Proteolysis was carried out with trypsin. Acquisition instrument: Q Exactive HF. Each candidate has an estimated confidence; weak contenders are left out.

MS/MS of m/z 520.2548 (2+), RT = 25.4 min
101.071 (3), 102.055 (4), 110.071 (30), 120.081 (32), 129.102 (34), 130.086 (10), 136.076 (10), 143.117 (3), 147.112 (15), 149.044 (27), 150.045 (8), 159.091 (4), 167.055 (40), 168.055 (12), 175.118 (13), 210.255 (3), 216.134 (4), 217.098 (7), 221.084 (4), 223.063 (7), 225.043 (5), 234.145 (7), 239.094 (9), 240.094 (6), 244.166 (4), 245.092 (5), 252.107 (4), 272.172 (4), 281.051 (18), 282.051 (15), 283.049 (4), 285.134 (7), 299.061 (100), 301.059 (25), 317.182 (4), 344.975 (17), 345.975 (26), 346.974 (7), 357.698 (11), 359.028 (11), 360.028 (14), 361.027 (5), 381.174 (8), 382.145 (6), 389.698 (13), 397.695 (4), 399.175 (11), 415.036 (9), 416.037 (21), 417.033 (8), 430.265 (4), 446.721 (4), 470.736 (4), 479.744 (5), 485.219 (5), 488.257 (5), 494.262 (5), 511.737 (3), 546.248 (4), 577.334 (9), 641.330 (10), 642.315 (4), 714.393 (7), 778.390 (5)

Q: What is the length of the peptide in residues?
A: Length: 8 residues.

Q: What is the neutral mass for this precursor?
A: 1038.495 Da, i.e. (m/z − 1.00728) × 2.

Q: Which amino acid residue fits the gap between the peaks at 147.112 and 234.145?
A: Spacing 87.033 -> serine (S), residue mass 87.032.

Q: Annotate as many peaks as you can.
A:
| m/z | ion |
|---|---|
| 129.102 | y1-H2O |
| 120.081 | Imm-F |
| 110.071 | Imm-H |
| 147.112 | y1 |
| 389.698 | y6^2+ |
| 357.698 | y6-CH4SO^2+ |
| 399.175 | b3 |
| 641.330 | y5 |
| 130.086 | y1-NH3 |
| 577.334 | y5-CH4SO |
| 381.174 | y3 |
| 714.393 | y6-CH4SO |
| 234.145 | y2 |
| 382.145 | b3-NH3 |
| 245.092 | b2-NH3 |
| 494.262 | y4 |
| 778.390 | y6 |
| 488.257 | parent-CH4SO^2+ |
| 430.265 | y4-CH4SO |
| 546.248 | b4 |
| 216.134 | y2-H2O |
| 446.721 | y7^2+ |
| 317.182 | y3-CH4SO |
| 511.737 | parent-NH3^2+ |

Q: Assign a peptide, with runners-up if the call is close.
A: FNHFIM(+15.99)SK [secure]

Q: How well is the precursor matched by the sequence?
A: Theory gives m/z 520.2551; the error is then -0.6 ppm.

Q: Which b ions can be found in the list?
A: b3 and b4.

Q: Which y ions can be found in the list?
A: y1, y2, y3, y4, y5, y6 and y7.